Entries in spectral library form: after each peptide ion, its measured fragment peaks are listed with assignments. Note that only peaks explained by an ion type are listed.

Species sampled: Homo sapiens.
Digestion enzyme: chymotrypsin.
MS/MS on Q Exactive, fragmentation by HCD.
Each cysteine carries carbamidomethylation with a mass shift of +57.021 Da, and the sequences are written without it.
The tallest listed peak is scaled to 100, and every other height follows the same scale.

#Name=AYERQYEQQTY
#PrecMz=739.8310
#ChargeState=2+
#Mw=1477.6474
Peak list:
(136.076 61) imm(Y)
(182.081 60) y1
(207.113 47) a2
(212.103 15) int QT-H2O
(230.114 13) int QT
(235.107 18) b2
(257.123 13) int QQ
(265.118 17) y2-H2O
(283.129 70) y2
(393.176 21) y3-H2O
(470.711 12) b7++
(520.252 16) b4
(521.239 12) y4-H2O
(534.740 13) b8++
(598.770 9) b9++
(648.312 21) b5
(783.376 16) a6
(811.372 45) b6
(912.417 17) a7
(940.415 100) b7
(1040.476 15) a8
(1068.473 79) b8
(1168.539 29) a9
(1196.533 59) b9
//
Confidence in the match: secure, 99%

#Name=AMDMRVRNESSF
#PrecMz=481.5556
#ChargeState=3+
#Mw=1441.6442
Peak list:
(120.081 100) imm(F)
(166.086 74) y1
(175.090 38) a2
(203.085 9) b2
(217.082 9) int ES
(253.118 15) y2
(552.257 20) b9++
(563.277 48) y9++
(586.768 12) b10-H2O++
(595.773 28) b10++
(611.783 7) y10-H2O++
(620.790 75) y10++
(630.285 30) b11-H2O++
(639.289 39) b11++
(686.310 34) y11++
//
Confidence in the match: secure, 99%